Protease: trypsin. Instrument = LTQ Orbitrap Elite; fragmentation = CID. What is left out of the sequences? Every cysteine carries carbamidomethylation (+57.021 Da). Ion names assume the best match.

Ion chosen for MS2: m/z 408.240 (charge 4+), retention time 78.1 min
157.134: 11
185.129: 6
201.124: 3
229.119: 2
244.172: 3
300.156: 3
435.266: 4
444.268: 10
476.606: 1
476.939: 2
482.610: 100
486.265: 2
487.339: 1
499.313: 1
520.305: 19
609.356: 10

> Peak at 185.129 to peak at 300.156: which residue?
The residue mass of aspartate (D) is 115.027, which matches the gap of 115.027.

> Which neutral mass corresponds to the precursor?
Taking the proton mass 1.00728 off the m/z and then multiplying by 4 gives 1628.931 Da.

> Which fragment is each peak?
* 487.339 = y4
* 244.172 = y4++
* 435.266 = y8++
* 499.313 = y9++
* 609.356 = y11++
* 444.268 = y12+++
* 482.610 = y13+++
* 520.305 = y14+++
* 185.129 = b2
* 300.156 = b3
* 157.134 = a2
* 201.124 = int(LD-CO)
* 229.119 = int(LD)

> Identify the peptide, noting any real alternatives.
{"ALDLGYKPGVEAIRK": "99%"}